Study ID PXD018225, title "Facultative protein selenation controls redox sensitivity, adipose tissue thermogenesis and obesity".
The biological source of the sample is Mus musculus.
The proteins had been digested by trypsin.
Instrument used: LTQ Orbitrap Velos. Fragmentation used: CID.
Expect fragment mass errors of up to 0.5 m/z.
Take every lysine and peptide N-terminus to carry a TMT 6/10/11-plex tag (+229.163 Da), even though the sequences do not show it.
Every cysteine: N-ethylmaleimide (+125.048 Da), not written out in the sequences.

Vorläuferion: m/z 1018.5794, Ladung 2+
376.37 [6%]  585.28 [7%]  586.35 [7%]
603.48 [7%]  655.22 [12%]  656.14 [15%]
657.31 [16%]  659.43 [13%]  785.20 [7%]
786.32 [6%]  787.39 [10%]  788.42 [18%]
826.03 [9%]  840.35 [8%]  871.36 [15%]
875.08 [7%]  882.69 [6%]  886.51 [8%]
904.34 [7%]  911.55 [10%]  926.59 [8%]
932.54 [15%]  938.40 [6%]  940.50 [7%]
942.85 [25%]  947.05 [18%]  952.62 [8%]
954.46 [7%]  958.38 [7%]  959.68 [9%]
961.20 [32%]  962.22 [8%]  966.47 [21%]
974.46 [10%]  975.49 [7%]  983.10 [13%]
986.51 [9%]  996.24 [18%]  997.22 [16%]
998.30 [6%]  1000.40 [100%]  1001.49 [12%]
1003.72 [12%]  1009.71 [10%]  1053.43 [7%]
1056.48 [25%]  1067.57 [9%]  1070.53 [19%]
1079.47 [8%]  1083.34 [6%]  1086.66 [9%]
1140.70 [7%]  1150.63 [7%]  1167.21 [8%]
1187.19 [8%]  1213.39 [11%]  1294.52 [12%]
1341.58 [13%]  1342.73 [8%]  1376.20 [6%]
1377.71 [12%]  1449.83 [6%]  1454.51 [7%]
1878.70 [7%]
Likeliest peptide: SINDNIAIFTDVQK (prob. 90%)
Modified residues: only the fixed ones
Chemical formula: C85[13C]8H152N20[15N]2O28
Precursor error: +4.3 ppm
Explained intensity: 18%
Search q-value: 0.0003
Taxon: Mus musculus
Precursor neutral mass: 2035.144 Da
Assignments: [(376.37, "y1"), (603.48, "y3"), (966.47, "y6"), (1079.47, "y7"), (1150.63, "y8"), (1377.71, "y10"), (659.43, "b4"), (886.51, "b6"), (1070.53, "b8"), (585.28, "y3-H2O"), (586.35, "y3-NH3"), (940.50, "b7-NH3"), (1053.43, "b8-NH3"), (1009.71, "precursor-H2O++")]